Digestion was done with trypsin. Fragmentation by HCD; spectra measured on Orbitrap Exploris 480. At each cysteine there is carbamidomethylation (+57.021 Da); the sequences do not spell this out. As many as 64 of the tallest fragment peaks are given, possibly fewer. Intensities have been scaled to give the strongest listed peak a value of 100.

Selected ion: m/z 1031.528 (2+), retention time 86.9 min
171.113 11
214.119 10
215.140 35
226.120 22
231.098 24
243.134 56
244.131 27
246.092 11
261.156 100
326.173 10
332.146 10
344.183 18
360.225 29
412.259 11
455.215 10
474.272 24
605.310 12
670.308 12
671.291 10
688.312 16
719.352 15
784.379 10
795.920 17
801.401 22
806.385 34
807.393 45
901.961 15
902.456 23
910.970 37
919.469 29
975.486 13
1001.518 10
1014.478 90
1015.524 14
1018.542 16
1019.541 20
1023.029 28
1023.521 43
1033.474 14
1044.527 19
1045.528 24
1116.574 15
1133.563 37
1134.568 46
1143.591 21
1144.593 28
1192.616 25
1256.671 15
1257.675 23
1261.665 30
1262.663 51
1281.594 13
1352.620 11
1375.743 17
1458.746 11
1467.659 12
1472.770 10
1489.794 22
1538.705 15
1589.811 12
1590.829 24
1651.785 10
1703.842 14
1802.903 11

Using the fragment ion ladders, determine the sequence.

With m/z 1031.528 and charge 2+, the precursor has a neutral mass of 2061.041 Da.

The y ions, taken from the C-terminus, build up from water plus a proton (19.018):
y2 261.156: +242.138 = possibly E + L/I, or K + N (order not shown)
y3 360.225: +99.069 = V
y4 474.272: +114.047 = N
y5 605.310: +131.038 = M
y6 719.352: +114.042 = N
y7 806.385: +87.033 = S
y8 919.469: +113.084 = L/I
y9 1018.542: +99.073 = V
y10 1133.563: +115.021 = D
y11 1261.665: +128.102 = K
How far from the last y ion to MH+? 800.38 = a gap that this step does not resolve

b ions in order from the N-terminus, measured from a proton (1.007):
b2 243.134: +242.127 = possibly E + L/I, or K + N (order not shown)
b3 344.183: +101.049 = T
b ion 688.312: +344.129 = a gap that this step does not resolve
b ion 801.401: +113.089 = L/I
b ion 1044.527: +243.126 = possibly D + K, or R + S (order not shown)
b ion 1143.591: +99.064 = V
b ion 1256.671: +113.080 = L/I

Sequence with mass gaps: {242.127}T{344.129}LKDVLSNMNV{242.138}. I and L are not distinguished.

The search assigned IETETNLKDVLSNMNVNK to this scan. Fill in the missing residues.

The gap of 242.127 is IE, calculated 242.127.
The gap of 344.129 is ETN, calculated 344.133.
The gap of 242.138 is NK, calculated 242.138.
Peptide mass: 2061.041 Da (calculated).

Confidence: firm
Fragment annotation: 214.119 [internal NV] | 215.140 [a2] | 231.098 [internal ET] | 243.134 [b2] | 244.131 [y2-NH3] | 246.092 [internal NM] | 261.156 [y2] | 326.173 [b3-H2O] | 332.146 [internal TET] | 344.183 [b3] | 360.225 [y3] | 455.215 [b4-H2O] | 474.272 [y4] | 605.310 [y5] | 670.308 [b6-H2O] | 671.291 [b6-NH3] | 688.312 [b6] | 719.352 [y6] | 784.379 [b7-NH3] | 801.401 [b7] | 806.385 [y7] | 901.961 [y16-NH3 2+] | 902.456 [y16-NH3 2+ M+1] | 919.469 [y8] | 1001.518 [y9-NH3] | 1018.542 [y9] | 1019.541 [y9 M+1] | 1023.029 [precursor-NH3 2+] | 1044.527 [b9] | 1045.528 [b9 M+1] | 1133.563 [y10] | 1134.568 [y10 M+1] | 1143.591 [b10] | 1144.593 [b10 M+1] | 1256.671 [b11] | 1257.675 [b11 M+1] | 1261.665 [y11] | 1802.903 [y16-NH3]